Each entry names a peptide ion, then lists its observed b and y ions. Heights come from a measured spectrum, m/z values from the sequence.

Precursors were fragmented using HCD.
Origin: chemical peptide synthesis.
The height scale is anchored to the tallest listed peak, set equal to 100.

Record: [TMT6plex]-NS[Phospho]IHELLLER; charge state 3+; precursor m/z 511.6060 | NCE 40
mass_to_charge:175.119 h:94.0 annotation:y1
mass_to_charge:304.162 h:14.0 annotation:y2
mass_to_charge:344.213 h:32.0 annotation:b1
mass_to_charge:381.181 h:29.0 annotation:b4^2+
mass_to_charge:417.246 h:51.0 annotation:y3
mass_to_charge:445.702 h:32.0 annotation:b5^2+
mass_to_charge:455.261 h:32.0 annotation:y7^2+
mass_to_charge:502.244 h:11.0 annotation:b6^2+
mass_to_charge:511.211 h:8.0 annotation:b2
mass_to_charge:511.803 h:23.0 annotation:y8^2+
mass_to_charge:530.330 h:82.0 annotation:y4
mass_to_charge:558.786 h:2.0 annotation:b7^2+
mass_to_charge:643.414 h:100.0 annotation:y5
mass_to_charge:772.456 h:91.0 annotation:y6
mass_to_charge:909.515 h:12.0 annotation:y7

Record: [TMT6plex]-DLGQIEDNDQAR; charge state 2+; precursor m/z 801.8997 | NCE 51
mass_to_charge:175.119 h:62.0 annotation:y1
mass_to_charge:246.156 h:12.0 annotation:y2
mass_to_charge:345.197 h:100.0 annotation:b1
mass_to_charge:374.215 h:38.0 annotation:y3
mass_to_charge:458.281 h:22.0 annotation:b2
mass_to_charge:489.242 h:3.0 annotation:y4
mass_to_charge:515.303 h:37.0 annotation:b3
mass_to_charge:603.284 h:9.0 annotation:y5
mass_to_charge:643.361 h:33.0 annotation:b4
mass_to_charge:718.311 h:2.0 annotation:y6
mass_to_charge:756.445 h:3.0 annotation:b5

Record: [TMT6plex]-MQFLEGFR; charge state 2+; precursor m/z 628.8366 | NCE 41
mass_to_charge:175.119 h:86.0 annotation:y1
mass_to_charge:322.187 h:6.0 annotation:y2
mass_to_charge:361.211 h:47.0 annotation:b1
mass_to_charge:379.209 h:86.0 annotation:y3
mass_to_charge:489.269 h:93.0 annotation:b2
mass_to_charge:508.251 h:12.0 annotation:y4
mass_to_charge:621.336 h:14.0 annotation:y5
mass_to_charge:636.338 h:100.0 annotation:b3
mass_to_charge:749.422 h:46.0 annotation:b4
mass_to_charge:768.404 h:19.0 annotation:y6
mass_to_charge:878.464 h:38.0 annotation:b5
mass_to_charge:896.462 h:23.0 annotation:y7
mass_to_charge:935.486 h:27.0 annotation:b6

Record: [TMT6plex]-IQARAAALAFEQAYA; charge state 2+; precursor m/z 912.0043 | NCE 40
mass_to_charge:253.118 h:19.0 annotation:y2
mass_to_charge:343.254 h:18.0 annotation:b1
mass_to_charge:456.285 h:19.0 annotation:b7^2+
mass_to_charge:471.313 h:12.0 annotation:b2
mass_to_charge:512.827 h:36.0 annotation:b8^2+
mass_to_charge:542.350 h:6.0 annotation:b3
mass_to_charge:548.345 h:87.0 annotation:b9^2+
mass_to_charge:621.880 h:51.0 annotation:b10^2+
mass_to_charge:686.401 h:100.0 annotation:b11^2+
mass_to_charge:698.451 h:5.0 annotation:b4
mass_to_charge:750.430 h:51.0 annotation:b12^2+
mass_to_charge:769.488 h:3.0 annotation:b5
mass_to_charge:785.949 h:9.0 annotation:b13^2+
mass_to_charge:840.525 h:6.0 annotation:b6
mass_to_charge:911.562 h:11.0 annotation:b7
mass_to_charge:1024.646 h:10.0 annotation:b8
mass_to_charge:1095.684 h:21.0 annotation:b9
mass_to_charge:1242.752 h:7.0 annotation:b10
mass_to_charge:1371.795 h:19.0 annotation:b11
mass_to_charge:1499.853 h:3.0 annotation:b12

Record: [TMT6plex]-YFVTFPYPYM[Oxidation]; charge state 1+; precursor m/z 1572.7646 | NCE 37
mass_to_charge:166.053 h:7.0 annotation:y1
mass_to_charge:329.117 h:13.0 annotation:y2
mass_to_charge:393.234 h:63.0 annotation:b1
mass_to_charge:426.169 h:28.0 annotation:y3
mass_to_charge:540.302 h:100.0 annotation:b2
mass_to_charge:589.233 h:4.0 annotation:y4
mass_to_charge:639.370 h:80.0 annotation:b3
mass_to_charge:686.285 h:2.0 annotation:y5
mass_to_charge:740.418 h:89.0 annotation:b4
mass_to_charge:887.486 h:30.0 annotation:b5
mass_to_charge:984.539 h:3.0 annotation:b6
mass_to_charge:1147.603 h:4.0 annotation:b7

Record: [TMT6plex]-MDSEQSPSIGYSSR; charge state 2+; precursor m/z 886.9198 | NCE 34
mass_to_charge:175.119 h:46.0 annotation:y1
mass_to_charge:262.151 h:7.0 annotation:y2
mass_to_charge:361.211 h:38.0 annotation:b1
mass_to_charge:476.238 h:91.0 annotation:b2
mass_to_charge:477.238 h:7.0 annotation:y9^2+
mass_to_charge:563.270 h:11.0 annotation:b3
mass_to_charge:569.268 h:24.0 annotation:y5
mass_to_charge:692.312 h:50.0 annotation:b4
mass_to_charge:820.371 h:46.0 annotation:b5
mass_to_charge:866.437 h:64.0 annotation:y8
mass_to_charge:907.403 h:67.0 annotation:b6
mass_to_charge:953.469 h:37.0 annotation:y9
mass_to_charge:1081.527 h:39.0 annotation:y10
mass_to_charge:1091.488 h:35.0 annotation:b8
mass_to_charge:1204.572 h:22.0 annotation:b9
mass_to_charge:1210.570 h:9.0 annotation:y11
mass_to_charge:1261.593 h:24.0 annotation:b10
mass_to_charge:1297.602 h:100.0 annotation:y12
mass_to_charge:1412.629 h:37.0 annotation:y13
mass_to_charge:1424.656 h:9.0 annotation:b11

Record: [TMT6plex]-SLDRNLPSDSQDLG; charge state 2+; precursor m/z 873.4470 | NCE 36
mass_to_charge:189.123 h:3.0 annotation:y2
mass_to_charge:317.202 h:7.0 annotation:b1
mass_to_charge:430.286 h:4.0 annotation:b2
mass_to_charge:513.301 h:4.0 annotation:b7^2+
mass_to_charge:545.313 h:19.0 annotation:b3
mass_to_charge:556.817 h:4.0 annotation:b8^2+
mass_to_charge:614.330 h:89.0 annotation:b9^2+
mass_to_charge:657.846 h:6.0 annotation:b10^2+
mass_to_charge:701.414 h:4.0 annotation:b4
mass_to_charge:721.875 h:11.0 annotation:b11^2+
mass_to_charge:779.389 h:100.0 annotation:b12^2+
mass_to_charge:815.457 h:5.0 annotation:b5
mass_to_charge:818.353 h:5.0 annotation:y8
mass_to_charge:835.931 h:7.0 annotation:b13^2+
mass_to_charge:928.541 h:6.0 annotation:b6
mass_to_charge:1201.581 h:6.0 annotation:y11
mass_to_charge:1227.653 h:7.0 annotation:b9
mass_to_charge:1314.685 h:2.0 annotation:b10
mass_to_charge:1316.608 h:1.0 annotation:y12
mass_to_charge:1429.692 h:1.0 annotation:y13
mass_to_charge:1557.771 h:2.0 annotation:b12

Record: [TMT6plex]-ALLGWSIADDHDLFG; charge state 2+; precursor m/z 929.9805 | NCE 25
mass_to_charge:301.207 h:3.0 annotation:b1
mass_to_charge:414.291 h:5.0 annotation:b2
mass_to_charge:527.375 h:6.0 annotation:b3
mass_to_charge:584.397 h:3.0 annotation:b4
mass_to_charge:588.278 h:8.0 annotation:y5
mass_to_charge:703.305 h:6.0 annotation:y6
mass_to_charge:704.875 h:13.0 annotation:b11^2+
mass_to_charge:762.388 h:100.0 annotation:b12^2+
mass_to_charge:770.476 h:5.0 annotation:b5
mass_to_charge:818.930 h:91.0 annotation:b13^2+
mass_to_charge:857.508 h:6.0 annotation:b6
mass_to_charge:889.369 h:4.0 annotation:y8
mass_to_charge:892.464 h:49.0 annotation:b14^2+
mass_to_charge:970.592 h:7.0 annotation:b7
mass_to_charge:1041.629 h:6.0 annotation:b8
mass_to_charge:1156.656 h:9.0 annotation:b9
mass_to_charge:1271.683 h:8.0 annotation:b10
mass_to_charge:1332.585 h:3.0 annotation:y12

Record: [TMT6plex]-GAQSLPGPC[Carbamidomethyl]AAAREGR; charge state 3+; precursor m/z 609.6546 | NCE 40
mass_to_charge:175.119 h:18.0 annotation:y1
mass_to_charge:232.140 h:31.0 annotation:y2
mass_to_charge:259.146 h:1.0 annotation:y4^2+
mass_to_charge:287.192 h:9.0 annotation:b1
mass_to_charge:294.664 h:1.0 annotation:y5^2+
mass_to_charge:330.183 h:3.0 annotation:y6^2+
mass_to_charge:358.229 h:21.0 annotation:b2
mass_to_charge:361.183 h:6.0 annotation:y3
mass_to_charge:365.701 h:3.0 annotation:y7^2+
mass_to_charge:486.287 h:47.0 annotation:b3
mass_to_charge:494.243 h:13.0 annotation:y9^2+
mass_to_charge:517.284 h:2.0 annotation:y4
mass_to_charge:522.754 h:6.0 annotation:y10^2+
mass_to_charge:571.280 h:43.0 annotation:y11^2+
mass_to_charge:573.319 h:100.0 annotation:b4
mass_to_charge:588.321 h:3.0 annotation:y5
mass_to_charge:627.822 h:3.0 annotation:y12^2+
mass_to_charge:671.338 h:5.0 annotation:y13^2+
mass_to_charge:686.403 h:40.0 annotation:b5
mass_to_charge:730.395 h:4.0 annotation:y7
mass_to_charge:733.890 h:3.0 annotation:b13^2+
mass_to_charge:735.368 h:3.0 annotation:y14^2+
mass_to_charge:770.886 h:2.0 annotation:y15^2+
mass_to_charge:783.456 h:2.0 annotation:b6
mass_to_charge:798.412 h:3.0 annotation:b14^2+
mass_to_charge:826.922 h:5.0 annotation:b15^2+
mass_to_charge:840.478 h:10.0 annotation:b7
mass_to_charge:890.426 h:4.0 annotation:y8
mass_to_charge:987.479 h:7.0 annotation:y9
mass_to_charge:1044.500 h:5.0 annotation:y10
mass_to_charge:1141.553 h:12.0 annotation:y11

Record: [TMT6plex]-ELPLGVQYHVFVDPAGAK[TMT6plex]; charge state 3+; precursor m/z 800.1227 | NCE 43
mass_to_charge:359.213 h:28.0 annotation:b1
mass_to_charge:376.276 h:29.0 annotation:y1
mass_to_charge:447.313 h:8.0 annotation:y2
mass_to_charge:472.297 h:47.0 annotation:b2
mass_to_charge:504.334 h:24.0 annotation:y3
mass_to_charge:569.350 h:6.0 annotation:b3
mass_to_charge:575.371 h:11.0 annotation:y4
mass_to_charge:633.856 h:8.0 annotation:b9^2+
mass_to_charge:672.424 h:100.0 annotation:y5
mass_to_charge:682.434 h:22.0 annotation:b4
mass_to_charge:739.455 h:69.0 annotation:b5
mass_to_charge:787.451 h:12.0 annotation:y6
mass_to_charge:838.524 h:36.0 annotation:b6
mass_to_charge:886.520 h:4.0 annotation:y7
mass_to_charge:966.582 h:49.0 annotation:b7
mass_to_charge:1033.588 h:7.0 annotation:y8
mass_to_charge:1129.646 h:24.0 annotation:b8
mass_to_charge:1132.656 h:4.0 annotation:y9

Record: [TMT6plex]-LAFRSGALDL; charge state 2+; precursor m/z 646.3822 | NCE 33
mass_to_charge:132.102 h:1.0 annotation:y1
mass_to_charge:247.129 h:6.0 annotation:y2
mass_to_charge:343.254 h:8.0 annotation:b1
mass_to_charge:402.750 h:2.0 annotation:b5^2+
mass_to_charge:414.291 h:3.0 annotation:b2
mass_to_charge:431.250 h:1.0 annotation:y4
mass_to_charge:466.779 h:3.0 annotation:b7^2+
mass_to_charge:523.321 h:8.0 annotation:b8^2+
mass_to_charge:561.360 h:2.0 annotation:b3
mass_to_charge:580.835 h:100.0 annotation:b9^2+
mass_to_charge:878.473 h:1.0 annotation:y8
mass_to_charge:949.510 h:5.0 annotation:y9

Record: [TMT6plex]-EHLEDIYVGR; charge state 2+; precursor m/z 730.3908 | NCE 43
mass_to_charge:175.119 h:51.0 annotation:y1
mass_to_charge:232.140 h:20.0 annotation:y2
mass_to_charge:359.213 h:56.0 annotation:b1
mass_to_charge:427.216 h:100.0 annotation:b5^2+
mass_to_charge:483.758 h:5.0 annotation:b6^2+
mass_to_charge:494.272 h:18.0 annotation:y4
mass_to_charge:496.272 h:55.0 annotation:b2
mass_to_charge:607.356 h:98.0 annotation:y5
mass_to_charge:609.356 h:18.0 annotation:b3
mass_to_charge:722.383 h:16.0 annotation:y6
mass_to_charge:738.398 h:11.0 annotation:b4
mass_to_charge:851.426 h:15.0 annotation:y7
mass_to_charge:853.425 h:82.0 annotation:b5
mass_to_charge:964.510 h:19.0 annotation:y8
mass_to_charge:966.509 h:15.0 annotation:b6
mass_to_charge:1101.569 h:16.0 annotation:y9
mass_to_charge:1129.573 h:5.0 annotation:b7